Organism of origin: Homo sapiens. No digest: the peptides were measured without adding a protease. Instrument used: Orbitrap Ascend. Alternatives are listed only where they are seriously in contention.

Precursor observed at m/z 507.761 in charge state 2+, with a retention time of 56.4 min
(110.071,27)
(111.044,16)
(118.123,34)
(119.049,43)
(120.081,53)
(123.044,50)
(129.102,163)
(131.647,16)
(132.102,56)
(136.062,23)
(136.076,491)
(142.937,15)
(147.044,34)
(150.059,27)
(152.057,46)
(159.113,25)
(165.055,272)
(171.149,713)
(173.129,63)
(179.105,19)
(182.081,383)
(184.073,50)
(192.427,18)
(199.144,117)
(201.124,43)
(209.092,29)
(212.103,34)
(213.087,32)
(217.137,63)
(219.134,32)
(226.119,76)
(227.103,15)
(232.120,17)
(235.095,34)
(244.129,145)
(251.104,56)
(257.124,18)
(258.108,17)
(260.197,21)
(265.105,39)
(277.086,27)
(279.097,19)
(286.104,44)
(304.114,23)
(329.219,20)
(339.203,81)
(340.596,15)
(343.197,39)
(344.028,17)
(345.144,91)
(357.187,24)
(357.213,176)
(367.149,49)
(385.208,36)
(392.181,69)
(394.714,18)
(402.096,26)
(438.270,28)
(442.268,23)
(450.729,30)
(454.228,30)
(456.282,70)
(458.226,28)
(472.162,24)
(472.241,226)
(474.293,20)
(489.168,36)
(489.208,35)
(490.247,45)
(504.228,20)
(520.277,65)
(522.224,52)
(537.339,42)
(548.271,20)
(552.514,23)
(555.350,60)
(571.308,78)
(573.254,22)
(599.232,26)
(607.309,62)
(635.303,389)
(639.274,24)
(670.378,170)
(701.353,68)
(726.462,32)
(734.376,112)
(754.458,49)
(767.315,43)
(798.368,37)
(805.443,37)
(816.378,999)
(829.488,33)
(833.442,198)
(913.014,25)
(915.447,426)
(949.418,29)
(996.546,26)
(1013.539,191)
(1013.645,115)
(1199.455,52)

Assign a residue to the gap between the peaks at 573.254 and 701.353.
It works out to 128.099, which fits lysine (K) (residue mass 128.095).

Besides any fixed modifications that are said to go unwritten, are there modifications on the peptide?
Modifications to report: none.

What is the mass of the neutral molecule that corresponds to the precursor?
1013.507 Da, i.e. (m/z − 1.00728) × 2.

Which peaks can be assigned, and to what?
y6: 816.378
a2: 171.149
imm. Y: 136.076
y7: 915.447
y1: 182.081
int DKID: 472.241
b7: 833.442
int DKI: 357.213
b6: 670.378
int DK: 244.129
b2: 199.144
y2: 345.144
int VDKI: 456.282
int IDY: 392.181
y5: 701.353
int KIDY: 520.277
b5: 555.350
int DY-CO: 251.104
b5-H2O: 537.339
int VDK: 343.197
a7: 805.443
y6-H2O: 798.368
y7 2+: 458.226
b4: 442.268
y4: 573.254
int DY: 279.097

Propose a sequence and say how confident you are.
{"VVDKIDYY": "near certain"}

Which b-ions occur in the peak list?
b2, b4, b5, b6 and b7.

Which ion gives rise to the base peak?
mz=816.378; ion=y6; description=the last 6 residues (DKIDYY), charge 1+

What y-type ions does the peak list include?
y1, y2, y4, y5, y6 and y7.

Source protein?
Importin-8 (IPO8, O15397), residues 130 to 137.